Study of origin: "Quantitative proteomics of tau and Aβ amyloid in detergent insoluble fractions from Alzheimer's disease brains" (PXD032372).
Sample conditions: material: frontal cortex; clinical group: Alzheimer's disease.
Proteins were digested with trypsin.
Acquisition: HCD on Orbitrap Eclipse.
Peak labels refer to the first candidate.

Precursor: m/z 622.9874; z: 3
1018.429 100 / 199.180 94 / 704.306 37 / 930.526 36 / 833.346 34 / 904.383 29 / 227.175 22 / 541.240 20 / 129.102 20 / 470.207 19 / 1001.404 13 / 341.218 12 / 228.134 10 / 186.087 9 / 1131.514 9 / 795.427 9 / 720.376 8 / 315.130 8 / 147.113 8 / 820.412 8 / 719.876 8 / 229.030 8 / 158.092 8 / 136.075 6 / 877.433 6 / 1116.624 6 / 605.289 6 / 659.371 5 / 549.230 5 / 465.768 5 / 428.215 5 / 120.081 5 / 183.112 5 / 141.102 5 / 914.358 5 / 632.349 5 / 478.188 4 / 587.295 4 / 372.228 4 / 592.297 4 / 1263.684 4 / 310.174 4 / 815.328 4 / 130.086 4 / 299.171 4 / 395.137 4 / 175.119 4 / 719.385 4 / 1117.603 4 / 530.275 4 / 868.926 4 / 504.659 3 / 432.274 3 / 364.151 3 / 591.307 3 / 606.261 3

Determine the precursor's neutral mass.
Multiplying (m/z − 1.00728) by 3 gives a neutral mass of 1865.940 Da.

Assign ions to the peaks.
147.113 [y1+]; 592.297 [y5+]; 930.526 [y8+]; 465.768 [y8++]; 1116.624 [y10+]; 1263.684 [y11+]; 632.349 [y11++]; 719.385 [y13++]; 820.412 [y15++]; 877.433 [y16++]; 228.134 [b2+]; 129.102 [y1-H2O+]; 130.086 [y1-NH3+]; 868.926 [y16-NH3++]; 120.081 [imm(F)]

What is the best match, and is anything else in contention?
INSDSSFSVPIKQESTK - 0.99
Probable co-eluting peptide: LINAEYAC[+57.0215]YK/2 at m/z 622.80, with 227.175 [b2+]; 310.174 [y2+]; 341.218 [b3+]; 470.207 [y3+]; 541.240 [y4+]; 704.306 [y5+]; 833.346 [y6+]; 904.383 [y7+]; 1018.429 [y8+]; 1131.514 [y9+]